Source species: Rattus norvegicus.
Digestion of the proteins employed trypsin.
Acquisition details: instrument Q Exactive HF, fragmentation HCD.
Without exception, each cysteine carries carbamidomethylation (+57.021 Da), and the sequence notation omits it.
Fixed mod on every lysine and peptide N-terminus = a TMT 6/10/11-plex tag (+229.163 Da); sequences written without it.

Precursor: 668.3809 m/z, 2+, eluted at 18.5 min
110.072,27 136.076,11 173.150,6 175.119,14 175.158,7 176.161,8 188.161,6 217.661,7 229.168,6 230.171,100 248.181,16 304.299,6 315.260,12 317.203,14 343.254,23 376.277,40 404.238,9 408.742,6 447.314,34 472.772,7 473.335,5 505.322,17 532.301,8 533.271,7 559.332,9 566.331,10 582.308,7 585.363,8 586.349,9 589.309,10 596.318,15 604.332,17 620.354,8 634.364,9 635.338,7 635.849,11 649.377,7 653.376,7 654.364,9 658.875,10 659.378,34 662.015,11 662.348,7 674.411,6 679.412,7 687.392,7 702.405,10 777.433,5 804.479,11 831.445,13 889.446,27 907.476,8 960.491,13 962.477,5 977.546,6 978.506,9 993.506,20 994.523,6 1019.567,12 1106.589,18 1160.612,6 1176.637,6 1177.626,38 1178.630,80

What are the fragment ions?
y1 at 376.28; y2 at 505.32; y3 at 634.36; y5 at 804.48; y7 at 1019.57; b1 at 317.20; b2 at 404.24; b3 at 532.30; b4 at 589.31; b5 at 702.41; b6 at 831.45; b7 at 960.49; a5 at 674.41; precursor-H2O(2+) at 659.38; tag ion at 230.17

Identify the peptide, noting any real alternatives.
SSQGLEEK, probability 0.99

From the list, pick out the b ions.
b1, b2, b3, b4, b5, b6 and b7.

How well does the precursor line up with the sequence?
The expected m/z is 668.3796, making the error +1.9 ppm.

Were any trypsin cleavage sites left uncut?
There are none.